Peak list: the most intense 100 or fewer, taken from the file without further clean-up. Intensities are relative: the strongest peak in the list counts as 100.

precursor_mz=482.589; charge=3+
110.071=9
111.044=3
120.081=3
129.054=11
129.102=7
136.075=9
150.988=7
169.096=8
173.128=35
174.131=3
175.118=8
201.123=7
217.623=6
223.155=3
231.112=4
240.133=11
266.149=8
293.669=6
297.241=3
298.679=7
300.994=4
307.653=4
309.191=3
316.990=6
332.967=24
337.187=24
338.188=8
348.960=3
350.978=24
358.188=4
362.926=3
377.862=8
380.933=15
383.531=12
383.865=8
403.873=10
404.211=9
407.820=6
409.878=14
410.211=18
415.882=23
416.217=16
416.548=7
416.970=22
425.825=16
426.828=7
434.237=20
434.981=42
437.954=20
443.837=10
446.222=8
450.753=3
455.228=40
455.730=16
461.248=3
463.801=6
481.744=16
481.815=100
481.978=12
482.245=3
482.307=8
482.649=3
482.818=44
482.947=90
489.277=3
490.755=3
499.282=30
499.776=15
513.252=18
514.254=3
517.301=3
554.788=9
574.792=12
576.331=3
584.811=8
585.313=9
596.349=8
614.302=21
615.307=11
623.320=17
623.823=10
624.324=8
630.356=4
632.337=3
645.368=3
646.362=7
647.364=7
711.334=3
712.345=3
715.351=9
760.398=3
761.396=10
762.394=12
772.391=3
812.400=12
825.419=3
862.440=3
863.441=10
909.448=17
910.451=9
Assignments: 513.252 [y4], 614.302 [y5], 307.653 [y5++], 715.351 [y6], 812.400 [y7], 909.448 [y8], 455.228 [y8++], 490.755 [y9++], 574.792 [y11++], 383.531 [y11+++], 623.320 [y12++], 415.882 [y12+++], 201.123 [b2], 446.222 [y8-H2O++], 173.128 [a2], 240.133 [int. PAA], 266.149 [int. PPA], 337.187 [int. PPAA], 434.237 [int. PPAAP], 110.071 [H immonium], 174.131 [a2 isotope], 338.188 [int. PPAA isotope], 383.865 [y11+++ isotope], 416.217 [y12+++ isotope], 416.548 [y12+++ 2nd isotope], 455.730 [y8++ isotope], 514.254 [y4 isotope], 615.307 [y5 isotope], 623.823 [y12++ isotope], 624.324 [y12++ 2nd isotope], 910.451 [y8 isotope]
Candidate: SLPPAAPPTTSNRH
Est. probability: 99%
PTMs: none; Theoretical neutral mass: 1444.7423 Da; Share of listed intensity explained: 34%; Cleavages seen: 8 of 13; Protein match: Prolow-density lipoprotein receptor-related protein 1 (LRP1, Q07954); Organism: Homo sapiens; Residues the ladder does not order: S1-L2, P4-A5, S11-H14

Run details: This one is from Homo sapiens. Spectra were acquired by HCD fragmentation.